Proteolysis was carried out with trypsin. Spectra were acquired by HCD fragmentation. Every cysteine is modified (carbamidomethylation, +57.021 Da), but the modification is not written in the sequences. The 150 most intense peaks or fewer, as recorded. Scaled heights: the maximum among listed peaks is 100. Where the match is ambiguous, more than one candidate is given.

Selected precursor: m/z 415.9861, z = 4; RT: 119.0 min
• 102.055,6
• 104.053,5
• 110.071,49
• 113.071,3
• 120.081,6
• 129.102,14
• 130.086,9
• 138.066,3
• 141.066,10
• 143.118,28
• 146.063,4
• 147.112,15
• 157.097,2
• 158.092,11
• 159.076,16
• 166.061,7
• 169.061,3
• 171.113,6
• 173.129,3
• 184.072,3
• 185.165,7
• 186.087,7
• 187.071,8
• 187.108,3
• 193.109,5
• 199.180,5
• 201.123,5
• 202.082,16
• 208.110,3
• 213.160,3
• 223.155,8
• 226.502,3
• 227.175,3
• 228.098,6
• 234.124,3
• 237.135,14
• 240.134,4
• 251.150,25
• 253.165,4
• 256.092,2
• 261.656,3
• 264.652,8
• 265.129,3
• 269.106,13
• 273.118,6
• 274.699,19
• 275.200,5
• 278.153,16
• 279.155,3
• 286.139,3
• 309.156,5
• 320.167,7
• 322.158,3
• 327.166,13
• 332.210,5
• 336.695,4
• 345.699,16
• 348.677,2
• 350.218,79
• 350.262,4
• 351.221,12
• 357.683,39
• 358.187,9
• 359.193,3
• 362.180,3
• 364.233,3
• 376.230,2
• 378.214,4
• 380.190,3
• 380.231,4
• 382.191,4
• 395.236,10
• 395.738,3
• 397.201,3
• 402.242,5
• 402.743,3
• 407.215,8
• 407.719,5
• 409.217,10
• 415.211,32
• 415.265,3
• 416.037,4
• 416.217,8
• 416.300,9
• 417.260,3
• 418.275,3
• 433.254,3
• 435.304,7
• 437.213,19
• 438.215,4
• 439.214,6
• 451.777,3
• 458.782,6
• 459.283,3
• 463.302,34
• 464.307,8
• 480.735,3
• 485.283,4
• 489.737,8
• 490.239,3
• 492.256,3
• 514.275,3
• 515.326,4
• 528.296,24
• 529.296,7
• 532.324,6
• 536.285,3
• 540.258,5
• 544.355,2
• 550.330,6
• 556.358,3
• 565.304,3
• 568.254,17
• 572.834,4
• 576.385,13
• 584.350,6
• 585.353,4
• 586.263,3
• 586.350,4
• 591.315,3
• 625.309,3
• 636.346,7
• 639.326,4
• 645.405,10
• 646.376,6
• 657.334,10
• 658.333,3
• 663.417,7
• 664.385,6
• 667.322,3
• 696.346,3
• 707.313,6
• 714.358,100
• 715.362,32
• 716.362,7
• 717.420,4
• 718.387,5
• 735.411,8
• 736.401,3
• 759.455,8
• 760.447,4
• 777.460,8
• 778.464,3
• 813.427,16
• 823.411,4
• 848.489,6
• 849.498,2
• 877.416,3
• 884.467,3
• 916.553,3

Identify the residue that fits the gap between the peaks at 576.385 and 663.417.
It works out to 87.032, which fits serine (S) (residue mass 87.032).

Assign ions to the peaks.
147.112 -> y1; 278.153 -> y2; 208.110 -> y3 2+; 528.296 -> y4; 264.652 -> y4 2+; 657.334 -> y5; 714.358 -> y6; 357.683 -> y6 2+; 813.427 -> y7; 407.215 -> y7 2+; 884.467 -> y8; 213.160 -> b2; 350.218 -> b3; 463.302 -> b4; 576.385 -> b5; 663.417 -> b6; 332.210 -> b6 2+; 777.460 -> b7; 848.489 -> b8; 129.102 -> y1-H2O; 130.086 -> y1-NH3; 397.201 -> y3-H2O; 639.326 -> y5-H2O; 320.167 -> y5-H2O 2+; 696.346 -> y6-H2O; 348.677 -> y6-H2O 2+; 645.405 -> b6-H2O; 759.455 -> b7-H2O; 380.231 -> b7-H2O 2+; 185.165 -> a2; 435.304 -> a4; 143.118 -> AV-CO internal; 157.097 -> VG internal; 158.092 -> NA-CO internal; 159.076 -> GE-CO internal; 169.061 -> GE-H2O internal; 171.113 -> AV internal; 173.129 -> LS-CO internal; 184.072 -> SN-H2O internal; 186.087 -> NA internal; 187.071 -> GE internal; 199.180 -> IL-CO internal; 201.123 -> LS internal; 202.082 -> SN internal; 223.155 -> HI-CO internal; 227.175 -> IL internal; 237.135 -> VH internal; 251.150 -> HI internal; 269.106 -> HM internal; 273.118 -> SNA internal; 286.139 -> VGE internal; 362.180 -> EIH-H2O internal; 364.233 -> HIL internal; 380.190 -> EIH internal; 382.191 -> IHM internal; 437.213 -> GEIH internal; 102.055 -> Imm-E; 104.053 -> Imm-M; 110.071 -> Imm-H; 279.155 -> y2 isotope; 351.221 -> b3 isotope; 358.187 -> y6 2+ isotope; 407.719 -> y7 2+ isotope; 438.215 -> GEIH internal isotope; 464.307 -> b4 isotope; 529.296 -> y4 isotope; 658.333 -> y5 isotope; 715.362 -> y6 isotope; 716.362 -> y6 2nd isotope; 778.464 -> b7 isotope; 849.498 -> b8 isotope

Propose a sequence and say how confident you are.
IVHILSNAVGEIHMK (confidence 0.99)

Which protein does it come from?
Amyloid-beta A4 precursor protein-binding family A member 1 (APBA1, Q02410), residues 804 to 818.

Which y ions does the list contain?
y1, y2, y3, y4, y5, y6, y7 and y8.

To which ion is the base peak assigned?
Assignment for m/z 714.358: y6, i.e. the last 6 residues (GEIHMK), charge 1+.

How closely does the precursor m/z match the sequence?
The theoretical m/z is 415.9855, which gives an error of +1.4 ppm.